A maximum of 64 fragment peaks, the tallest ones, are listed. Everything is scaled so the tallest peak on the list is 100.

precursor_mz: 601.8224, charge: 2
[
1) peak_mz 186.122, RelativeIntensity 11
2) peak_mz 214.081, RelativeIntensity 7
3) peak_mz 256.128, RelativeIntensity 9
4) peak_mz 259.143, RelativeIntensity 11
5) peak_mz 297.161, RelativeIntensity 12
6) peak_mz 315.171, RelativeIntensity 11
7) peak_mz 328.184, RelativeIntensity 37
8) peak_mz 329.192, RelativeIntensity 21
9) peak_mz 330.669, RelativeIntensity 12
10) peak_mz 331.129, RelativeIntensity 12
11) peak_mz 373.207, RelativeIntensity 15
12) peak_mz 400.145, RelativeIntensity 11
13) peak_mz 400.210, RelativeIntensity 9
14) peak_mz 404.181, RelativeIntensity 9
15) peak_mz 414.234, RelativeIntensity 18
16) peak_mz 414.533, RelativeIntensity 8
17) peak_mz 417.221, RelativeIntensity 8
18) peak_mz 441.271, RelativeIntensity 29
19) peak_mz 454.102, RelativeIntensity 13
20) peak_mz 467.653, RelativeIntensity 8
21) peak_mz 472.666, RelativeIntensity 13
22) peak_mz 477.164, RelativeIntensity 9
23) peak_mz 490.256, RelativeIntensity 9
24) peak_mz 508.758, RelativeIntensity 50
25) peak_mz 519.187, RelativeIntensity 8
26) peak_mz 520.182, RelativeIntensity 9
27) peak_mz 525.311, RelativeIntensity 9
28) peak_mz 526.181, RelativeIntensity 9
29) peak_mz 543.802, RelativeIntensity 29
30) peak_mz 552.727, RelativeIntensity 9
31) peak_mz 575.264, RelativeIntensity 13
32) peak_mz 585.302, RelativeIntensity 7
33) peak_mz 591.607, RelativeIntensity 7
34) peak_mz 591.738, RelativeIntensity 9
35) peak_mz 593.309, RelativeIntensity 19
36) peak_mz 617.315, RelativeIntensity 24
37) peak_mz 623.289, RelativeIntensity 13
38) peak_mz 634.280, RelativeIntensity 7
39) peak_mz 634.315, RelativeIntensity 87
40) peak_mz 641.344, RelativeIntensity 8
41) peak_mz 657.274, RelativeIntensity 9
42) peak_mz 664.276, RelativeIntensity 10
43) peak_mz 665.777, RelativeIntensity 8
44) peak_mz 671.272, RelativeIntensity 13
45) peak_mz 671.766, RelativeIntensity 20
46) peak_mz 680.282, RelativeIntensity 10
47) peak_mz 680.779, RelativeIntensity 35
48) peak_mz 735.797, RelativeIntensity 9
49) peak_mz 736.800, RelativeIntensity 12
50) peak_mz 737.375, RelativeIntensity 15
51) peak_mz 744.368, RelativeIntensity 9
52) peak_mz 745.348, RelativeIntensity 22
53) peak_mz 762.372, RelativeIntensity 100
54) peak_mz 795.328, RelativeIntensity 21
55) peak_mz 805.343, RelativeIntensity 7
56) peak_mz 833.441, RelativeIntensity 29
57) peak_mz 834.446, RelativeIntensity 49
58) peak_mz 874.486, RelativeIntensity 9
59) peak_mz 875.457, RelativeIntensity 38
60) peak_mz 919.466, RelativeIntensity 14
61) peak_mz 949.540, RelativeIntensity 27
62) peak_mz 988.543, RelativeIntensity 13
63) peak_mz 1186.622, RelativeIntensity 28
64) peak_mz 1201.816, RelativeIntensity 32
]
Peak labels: 634.32 is y7, 762.37 is y8 +Q, 875.46 is y9 +L, 988.54 is y10 +L, 328.18 is b3 +VDL, 441.27 is b4 +L, 744.37 is y8-H2O, 745.35 is y8-NH3, 593.31 is precursor-NH3^2
Likeliest peptide: VDLLQGSQAGSK
Assignment confidence: fairly high
PTMs: none
Formula: C50H87N15O19
Theoretical neutral mass: 1201.6303 Da
Mass error: -0.0 ppm
Bond coverage: 4 of 11
Order not fixed by the main ion series: V1-D2, G6-K12

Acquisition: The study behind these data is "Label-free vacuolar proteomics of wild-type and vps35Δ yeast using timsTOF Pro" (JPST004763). Species sampled: Saccharomyces cerevisiae. Recorded for this sample: strain: BY4741; material: isolated vacuoles; genotype: wild type; time: stationary phase. Digestion enzyme: trypsin. Analysis was carried out on timsTOF Pro.